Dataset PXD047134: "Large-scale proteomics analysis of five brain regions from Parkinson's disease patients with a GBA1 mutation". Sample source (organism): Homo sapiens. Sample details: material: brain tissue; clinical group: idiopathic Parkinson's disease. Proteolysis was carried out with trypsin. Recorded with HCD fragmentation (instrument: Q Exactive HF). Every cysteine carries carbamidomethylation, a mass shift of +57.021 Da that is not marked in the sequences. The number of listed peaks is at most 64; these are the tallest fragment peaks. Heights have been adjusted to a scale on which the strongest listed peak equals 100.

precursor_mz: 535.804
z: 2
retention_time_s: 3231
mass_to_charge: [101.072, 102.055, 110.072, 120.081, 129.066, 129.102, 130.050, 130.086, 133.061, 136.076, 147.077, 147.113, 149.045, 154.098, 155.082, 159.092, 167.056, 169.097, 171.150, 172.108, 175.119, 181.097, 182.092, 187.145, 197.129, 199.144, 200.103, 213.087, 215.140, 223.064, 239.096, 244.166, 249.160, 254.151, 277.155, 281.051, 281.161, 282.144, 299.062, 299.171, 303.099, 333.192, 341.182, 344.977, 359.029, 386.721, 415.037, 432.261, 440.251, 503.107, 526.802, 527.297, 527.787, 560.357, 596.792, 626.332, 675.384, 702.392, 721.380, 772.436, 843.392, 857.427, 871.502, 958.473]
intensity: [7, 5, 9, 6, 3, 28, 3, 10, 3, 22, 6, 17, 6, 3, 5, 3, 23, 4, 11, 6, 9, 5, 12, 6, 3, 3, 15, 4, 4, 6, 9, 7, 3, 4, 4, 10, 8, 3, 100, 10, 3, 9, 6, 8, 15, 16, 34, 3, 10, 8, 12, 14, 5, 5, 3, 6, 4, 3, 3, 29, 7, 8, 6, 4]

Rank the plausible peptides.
{"QAVPDKVWK": "confident"}

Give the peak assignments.
a1	101.072
y1-H2O	129.102
y1-NH3	130.086
y1	147.113
W immonium	159.092
a2	172.108
b2-H2O	182.092
b2	200.103
b3-H2O	281.161
b3-NH3	282.144
b3	299.171
y2	333.192
int PDK	341.182
y6++	386.721
y3	432.261
int VPDK	440.251
prec-H2O++	526.802
y4	560.357
int PDKVW	626.332
y5	675.384
y6	772.436
y7	871.502